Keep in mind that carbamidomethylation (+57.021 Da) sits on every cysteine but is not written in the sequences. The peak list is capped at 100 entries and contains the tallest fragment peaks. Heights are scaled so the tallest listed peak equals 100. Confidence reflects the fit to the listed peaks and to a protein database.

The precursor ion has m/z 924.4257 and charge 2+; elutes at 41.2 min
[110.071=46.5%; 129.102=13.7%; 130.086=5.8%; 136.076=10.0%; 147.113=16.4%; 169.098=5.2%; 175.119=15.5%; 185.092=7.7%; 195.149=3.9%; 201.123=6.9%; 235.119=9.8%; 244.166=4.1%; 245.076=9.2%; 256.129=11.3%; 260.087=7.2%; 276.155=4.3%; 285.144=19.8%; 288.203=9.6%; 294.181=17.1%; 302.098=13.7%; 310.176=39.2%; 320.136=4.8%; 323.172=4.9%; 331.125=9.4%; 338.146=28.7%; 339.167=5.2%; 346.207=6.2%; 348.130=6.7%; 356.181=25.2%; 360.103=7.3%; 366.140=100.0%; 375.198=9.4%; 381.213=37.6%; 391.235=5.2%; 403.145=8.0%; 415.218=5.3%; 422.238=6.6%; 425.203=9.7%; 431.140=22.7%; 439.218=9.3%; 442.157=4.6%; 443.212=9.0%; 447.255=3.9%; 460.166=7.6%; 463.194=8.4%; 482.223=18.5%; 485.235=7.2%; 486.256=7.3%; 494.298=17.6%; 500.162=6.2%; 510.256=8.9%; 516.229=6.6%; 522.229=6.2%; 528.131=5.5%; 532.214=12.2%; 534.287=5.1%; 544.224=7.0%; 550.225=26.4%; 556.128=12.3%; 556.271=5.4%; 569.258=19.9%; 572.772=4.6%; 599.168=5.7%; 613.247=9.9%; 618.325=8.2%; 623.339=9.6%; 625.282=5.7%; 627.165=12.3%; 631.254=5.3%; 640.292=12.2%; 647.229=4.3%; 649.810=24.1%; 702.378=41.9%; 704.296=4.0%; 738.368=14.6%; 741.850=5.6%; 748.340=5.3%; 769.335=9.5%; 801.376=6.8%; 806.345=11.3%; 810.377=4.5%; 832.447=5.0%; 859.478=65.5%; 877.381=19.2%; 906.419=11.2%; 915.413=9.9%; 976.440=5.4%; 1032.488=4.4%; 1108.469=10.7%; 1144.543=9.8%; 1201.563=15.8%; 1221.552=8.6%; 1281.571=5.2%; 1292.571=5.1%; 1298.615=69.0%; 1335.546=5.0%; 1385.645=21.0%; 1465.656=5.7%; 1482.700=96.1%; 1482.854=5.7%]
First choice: (ac)-GEHPSPGPAVAACAEAER (prob. 0.99)
Modifications: acetylation on the N-terminus | Molecular formula: C76H118N24O28S | Theoretical neutral mass: 1846.8268 Da | Protein match: Rhomboid-related protein 3 (RHBDL3, P58872) | Position in protein: 2-19 | Neutral mass: 1846.837 Da | Stretches of unproven order: G1-E2, P8-V10, A12-E15, A16-E17
Explained peaks: 110.07 (imm(H)) | 169.10 (int. PA) | 175.12 (y1) | 185.09 (int. PS) | 235.12 (int. HP) | 323.17 (int. PGPA) | 338.15 (a3) | 339.17 (int. PSPG) | 348.13 (b3-H2O) | 366.14 (b3) | 375.20 (y3) | 422.24 (int. PGPAV) | 463.19 (b4) | 522.23 (a5) | 532.21 (b5-H2O) | 550.23 (b5) | 572.77 (y11++) | 649.81 (y13++) | 704.30 (b7) | 741.85 (y15++) | 801.38 (y16-H2O++) | 806.35 (y7) | 810.38 (y16++) | 877.38 (y8) | 915.41 (prec-H2O++) | 1144.54 (y11) | 1201.56 (y12) | 1298.62 (y13) | 1385.65 (y14) | 1482.70 (y15)

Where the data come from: The origin of the sample is Homo sapiens. Conditions of this sample: clinical group: histologically normal; time: adult; material: retina; extract: basic reversed-phase peptide fractionation; method: basic reversed-phase fractionation, LTQ Orbitrap Elite; fraction: 16. enzyme=trypsin. Fragmented using HCD.